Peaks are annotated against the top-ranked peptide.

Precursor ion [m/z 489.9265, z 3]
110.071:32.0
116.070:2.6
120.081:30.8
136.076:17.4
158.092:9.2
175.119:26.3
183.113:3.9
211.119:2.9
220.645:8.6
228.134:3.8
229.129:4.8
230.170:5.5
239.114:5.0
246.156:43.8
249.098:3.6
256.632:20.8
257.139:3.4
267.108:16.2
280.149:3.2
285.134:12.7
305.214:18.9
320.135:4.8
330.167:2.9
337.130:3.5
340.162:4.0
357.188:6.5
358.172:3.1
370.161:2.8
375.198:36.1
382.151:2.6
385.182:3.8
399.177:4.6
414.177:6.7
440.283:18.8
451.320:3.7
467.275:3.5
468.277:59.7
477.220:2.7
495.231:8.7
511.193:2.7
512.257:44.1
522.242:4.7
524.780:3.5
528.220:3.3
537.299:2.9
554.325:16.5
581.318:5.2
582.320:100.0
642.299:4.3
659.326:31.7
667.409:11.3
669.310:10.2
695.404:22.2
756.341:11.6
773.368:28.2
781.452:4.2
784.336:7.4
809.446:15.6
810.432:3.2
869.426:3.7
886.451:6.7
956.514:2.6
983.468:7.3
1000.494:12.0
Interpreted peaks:
- 175.119: y1
- 246.156: y2
- 375.198: y3
- 512.257: y4
- 256.632: y4 2+
- 659.326: y5
- 330.167: y5 2+
- 773.368: y6
- 886.451: y7
- 1000.494: y8
- 468.277: b1
- 582.320: b2
- 695.404: b3
- 809.446: b4
- 956.514: b5
- 158.092: y1-NH3
- 229.129: y2-NH3
- 357.188: y3-H2O
- 358.172: y3-NH3
- 495.231: y4-NH3
- 642.299: y5-NH3
- 756.341: y6-NH3
- 869.426: y7-NH3
- 983.468: y8-NH3
- 440.283: a1
- 554.325: a2
- 667.409: a3
- 781.452: a4
- 228.134: internal NL
- 239.114: internal HE-CO
- 249.098: internal HE-H2O
- 257.139: internal FH-CO
- 267.108: internal HE
- 285.134: internal FH
- 399.177: internal NFH
- 414.177: internal FHE
- 528.220: internal NFHE
- 110.071: immonium H
- 120.081: immonium F
- 136.076: immonium Y
- 305.214: intact tag
First choice: [+304.2071]-YNLNFHEAR [confident]
Formula: C60[13C]7H99N17[15N]2O18
Mass error: -1.0 ppm
Bond coverage: 8 of 8
Source protein: Hyaluronan and proteoglycan link protein 1 (Hapln1, Q9QUP5)
Species: Mus musculus
Observed mass: 1466.758 Da

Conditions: Taxon: Mus musculus. Experimental condition: material: chondrocytes; extract: total protein (unenriched); fraction: 06. Proteolytic enzyme: trypsin. Mass spectrometer: Orbitrap Fusion Lumos.